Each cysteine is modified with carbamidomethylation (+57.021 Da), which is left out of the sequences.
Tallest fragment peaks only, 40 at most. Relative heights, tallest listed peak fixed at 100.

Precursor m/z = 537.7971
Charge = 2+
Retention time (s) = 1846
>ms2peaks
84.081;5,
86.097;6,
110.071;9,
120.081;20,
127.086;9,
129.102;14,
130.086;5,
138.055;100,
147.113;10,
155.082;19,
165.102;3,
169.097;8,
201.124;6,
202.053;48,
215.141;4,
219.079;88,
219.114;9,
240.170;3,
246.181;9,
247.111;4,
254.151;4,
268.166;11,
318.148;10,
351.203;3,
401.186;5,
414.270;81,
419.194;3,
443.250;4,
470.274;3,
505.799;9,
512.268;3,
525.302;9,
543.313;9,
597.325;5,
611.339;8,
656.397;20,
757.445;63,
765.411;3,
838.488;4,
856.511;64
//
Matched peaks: 147.113 is y1 +K; 246.181 is y2 +V; 414.270 is y4 +PA; 543.313 is y5 +E; 656.397 is y6 +L; 757.445 is y7 +T; 856.511 is y8 +V; 219.079 is b2 +AM(+15.99); 318.148 is b3 +V; 419.194 is b4 +T; 129.102 is y1-H2O; 130.086 is y1-NH3; 525.302 is y5-H2O; 155.082 is b2-CH4SO; 254.151 is b3-CH4SO; 401.186 is b4-H2O; 597.325 is b6-CH4SO; 765.411 is b8-CH4SO; 505.799 is p-CH4SO^2; 169.097 is PA internal; 201.124 is VT internal; 215.141 is TL internal; 219.114 is M(+15.99)V-CO internal; 247.111 is M(+15.99)V internal; 268.166 is PAV internal; 443.250 is VTLE internal; 84.081 is K-NH3 immonium; 86.097 is L/I immonium
Best candidate: AM(+15.99)VTLEPAVK
Estimated confidence: 99%
Calculated mass: 1073.5791 Da; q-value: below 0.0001; Source protein: MKT1 protein (SMACR_02537, A0A8S8ZSS4); Species: Sordaria macrospora

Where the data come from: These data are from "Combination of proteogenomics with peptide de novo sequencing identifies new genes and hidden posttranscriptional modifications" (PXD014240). The sample was taken from Sordaria macrospora. Sample conditions: strain: R19027 (wild type); genotype: wild type; genome: PRJNA391581; material: mycelium; time: 7 days; medium: BMM liquid medium; method: trypsin digestion, pH 8. The sample was digested using trypsin.